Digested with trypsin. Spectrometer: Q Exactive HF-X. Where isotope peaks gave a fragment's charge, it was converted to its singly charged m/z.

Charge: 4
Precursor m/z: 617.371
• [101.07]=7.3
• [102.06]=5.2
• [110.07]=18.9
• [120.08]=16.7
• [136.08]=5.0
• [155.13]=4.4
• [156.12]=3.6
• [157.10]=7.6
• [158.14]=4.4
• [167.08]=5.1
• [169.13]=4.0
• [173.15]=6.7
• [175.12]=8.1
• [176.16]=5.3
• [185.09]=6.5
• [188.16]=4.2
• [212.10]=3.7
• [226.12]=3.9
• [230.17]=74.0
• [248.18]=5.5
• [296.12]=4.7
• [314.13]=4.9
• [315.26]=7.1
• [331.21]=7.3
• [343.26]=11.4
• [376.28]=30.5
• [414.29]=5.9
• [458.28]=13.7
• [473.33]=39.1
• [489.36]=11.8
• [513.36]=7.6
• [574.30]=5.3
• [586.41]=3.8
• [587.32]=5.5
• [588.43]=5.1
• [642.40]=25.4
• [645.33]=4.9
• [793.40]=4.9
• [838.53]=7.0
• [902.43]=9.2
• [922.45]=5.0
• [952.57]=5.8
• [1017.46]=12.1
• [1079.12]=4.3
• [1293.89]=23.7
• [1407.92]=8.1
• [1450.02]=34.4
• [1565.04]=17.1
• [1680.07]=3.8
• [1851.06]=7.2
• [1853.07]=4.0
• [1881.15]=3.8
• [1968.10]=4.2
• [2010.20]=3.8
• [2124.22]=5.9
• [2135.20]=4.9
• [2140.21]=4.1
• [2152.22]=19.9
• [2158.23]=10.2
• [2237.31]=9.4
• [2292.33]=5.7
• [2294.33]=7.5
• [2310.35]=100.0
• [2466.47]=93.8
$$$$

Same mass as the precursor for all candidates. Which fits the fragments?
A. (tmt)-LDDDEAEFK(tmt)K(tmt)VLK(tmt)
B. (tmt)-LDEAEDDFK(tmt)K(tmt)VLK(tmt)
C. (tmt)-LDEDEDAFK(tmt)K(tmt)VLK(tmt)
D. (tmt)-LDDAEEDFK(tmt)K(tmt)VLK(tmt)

B = (tmt)-LDEAEDDFK(tmt)K(tmt)VLK(tmt). The number of matched b and y ions is 8 for A, 12 for B, 9 for C and 10 for D.

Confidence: 0.99
Ions assigned:
- 376.28: y1
- 489.36: y2
- 588.43: y3
- 1450.02: y6
- 1565.04: y7
- 1680.07: y8
- 2124.22: y12
- 343.26: b1
- 458.28: b2
- 587.32: b3
- 902.43: b6
- 1017.46: b7
- 315.26: a1
- 2466.47: precursor
- 102.06: immonium E
- 120.08: immonium F
- 230.17: tag ion